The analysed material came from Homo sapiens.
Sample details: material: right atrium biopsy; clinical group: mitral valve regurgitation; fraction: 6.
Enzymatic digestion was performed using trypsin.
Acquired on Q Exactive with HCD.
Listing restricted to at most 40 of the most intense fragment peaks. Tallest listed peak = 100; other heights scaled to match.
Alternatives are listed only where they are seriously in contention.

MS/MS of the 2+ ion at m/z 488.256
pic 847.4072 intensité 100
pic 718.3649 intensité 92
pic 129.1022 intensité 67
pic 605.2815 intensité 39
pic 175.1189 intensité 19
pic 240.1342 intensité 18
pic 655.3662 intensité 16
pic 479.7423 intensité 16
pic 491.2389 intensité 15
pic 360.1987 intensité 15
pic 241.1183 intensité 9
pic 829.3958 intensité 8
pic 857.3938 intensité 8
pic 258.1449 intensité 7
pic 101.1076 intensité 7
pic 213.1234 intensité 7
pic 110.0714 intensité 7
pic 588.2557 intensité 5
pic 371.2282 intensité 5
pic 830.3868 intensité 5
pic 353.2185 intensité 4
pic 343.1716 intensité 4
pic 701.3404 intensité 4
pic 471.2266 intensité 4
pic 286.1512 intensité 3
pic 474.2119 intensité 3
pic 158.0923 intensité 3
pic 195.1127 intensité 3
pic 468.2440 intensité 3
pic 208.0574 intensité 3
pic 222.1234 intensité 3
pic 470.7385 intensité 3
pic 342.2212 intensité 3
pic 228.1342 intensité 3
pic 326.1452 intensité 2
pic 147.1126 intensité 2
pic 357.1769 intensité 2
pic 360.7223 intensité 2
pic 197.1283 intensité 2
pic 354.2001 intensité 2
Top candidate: KELNMGQR (99%)
Mods: none
Molecular formula: C39H70N14O13S
Calculated mass: 974.4967 Da
Matched intensity: 75%
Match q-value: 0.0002
Species: Homo sapiens
Precursor neutral mass: 974.497 Da
Order taken from the database: G6-Q7
Identified fragments:
a1	101.1076
y1-17	158.0923
y1	175.1189
internal LN	228.1342
b2-18	240.1342
b2-17	241.1183
b2	258.1449
y2-17	286.1512
y3-17	343.1716
b3-18	353.2185
b3-17	354.2001
internal ELN	357.1769
y3	360.1987
b3	371.2282
b4-17	468.2440
y4-17	474.2119
precursor-17^2	479.7423
y4	491.2389
y5-17	588.2557
y5	605.2815
y6-17	701.3404
y6	718.3649
y7-18	829.3958
y7-17	830.3868
y7	847.4072